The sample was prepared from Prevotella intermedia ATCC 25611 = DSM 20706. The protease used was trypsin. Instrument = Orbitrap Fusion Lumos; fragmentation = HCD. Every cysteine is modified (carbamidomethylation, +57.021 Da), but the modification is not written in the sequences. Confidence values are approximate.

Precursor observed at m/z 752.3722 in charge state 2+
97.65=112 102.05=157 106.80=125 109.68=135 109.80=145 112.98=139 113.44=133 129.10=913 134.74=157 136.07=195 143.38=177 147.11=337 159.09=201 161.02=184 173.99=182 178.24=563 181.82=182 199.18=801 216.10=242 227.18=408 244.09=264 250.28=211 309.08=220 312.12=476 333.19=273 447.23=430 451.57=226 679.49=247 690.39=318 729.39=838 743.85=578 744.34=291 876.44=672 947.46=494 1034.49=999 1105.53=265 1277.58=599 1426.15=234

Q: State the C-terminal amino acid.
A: It is lysine (K).

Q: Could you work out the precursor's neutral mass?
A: In daltons, 1502.730, from (m/z − 1.00728) × 2.

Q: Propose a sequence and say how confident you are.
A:
  ILNESASDNINWK [99%]

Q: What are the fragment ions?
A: [(1034.49, "y9"), (129.10, "y1-H2O"), (199.18, "a2"), (1277.58, "y11"), (743.85, "precursor-NH3++"), (947.46, "y8"), (447.23, "y3"), (227.18, "b2"), (147.11, "y1"), (333.19, "y2"), (244.09, "int(NE)"), (216.10, "int(NE-CO)"), (159.09, "imm. W"), (102.05, "imm. E")]